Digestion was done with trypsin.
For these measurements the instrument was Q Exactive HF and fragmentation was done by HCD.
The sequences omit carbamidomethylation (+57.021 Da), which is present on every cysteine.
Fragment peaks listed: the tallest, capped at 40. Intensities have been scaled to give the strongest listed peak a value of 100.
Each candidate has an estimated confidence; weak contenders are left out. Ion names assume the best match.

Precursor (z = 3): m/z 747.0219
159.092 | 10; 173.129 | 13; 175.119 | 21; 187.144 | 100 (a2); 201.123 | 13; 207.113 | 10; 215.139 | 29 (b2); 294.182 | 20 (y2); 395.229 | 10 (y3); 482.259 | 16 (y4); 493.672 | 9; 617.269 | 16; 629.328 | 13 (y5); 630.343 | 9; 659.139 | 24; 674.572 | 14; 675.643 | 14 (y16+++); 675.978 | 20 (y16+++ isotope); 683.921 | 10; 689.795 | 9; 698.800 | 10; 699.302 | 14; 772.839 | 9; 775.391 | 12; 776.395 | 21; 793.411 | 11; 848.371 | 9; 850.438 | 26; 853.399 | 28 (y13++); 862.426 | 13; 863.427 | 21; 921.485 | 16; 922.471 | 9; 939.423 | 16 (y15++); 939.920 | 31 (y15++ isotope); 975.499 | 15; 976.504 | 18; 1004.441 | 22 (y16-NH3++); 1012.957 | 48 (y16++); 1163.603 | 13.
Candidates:
- TLFGDHDRFEQTYFSTFK, fairly high
Formula: C104H143N25O31 | Calculated mass: 2238.0382 Da | Precursor mass error: +2.5 ppm | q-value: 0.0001 | Order not fixed by the main ion series: T1-L2, G4-D5, H6-Y13, F17-K18